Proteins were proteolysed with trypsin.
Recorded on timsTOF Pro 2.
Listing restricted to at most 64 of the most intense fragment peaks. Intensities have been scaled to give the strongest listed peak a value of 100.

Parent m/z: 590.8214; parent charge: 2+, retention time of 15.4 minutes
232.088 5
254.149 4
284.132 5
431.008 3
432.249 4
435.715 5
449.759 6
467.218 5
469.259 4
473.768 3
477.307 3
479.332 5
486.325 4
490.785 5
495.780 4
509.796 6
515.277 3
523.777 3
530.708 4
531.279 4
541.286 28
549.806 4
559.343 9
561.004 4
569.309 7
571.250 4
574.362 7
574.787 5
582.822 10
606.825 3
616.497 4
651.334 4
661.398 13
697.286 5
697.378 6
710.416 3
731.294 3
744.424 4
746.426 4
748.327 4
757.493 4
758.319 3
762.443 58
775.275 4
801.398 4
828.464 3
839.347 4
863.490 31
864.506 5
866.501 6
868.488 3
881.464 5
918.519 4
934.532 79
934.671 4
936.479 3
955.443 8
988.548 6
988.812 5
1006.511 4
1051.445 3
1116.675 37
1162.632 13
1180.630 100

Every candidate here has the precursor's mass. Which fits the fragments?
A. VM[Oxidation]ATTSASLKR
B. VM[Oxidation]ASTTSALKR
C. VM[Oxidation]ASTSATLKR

Answer: A
Per candidate, the matched b and y ions number 8 for A, 6 for B and 5 for C.

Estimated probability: 99%
Annotation:
- y5, 574.362
- y6, 661.398
- y7, 762.443
- y8, 863.490
- y8²⁺, 432.249
- y9, 934.532
- y10²⁺, 541.286
- b10, 1006.511
- y7-H2O, 744.424
- b3-CH4SO, 254.149
- precursor, 1180.630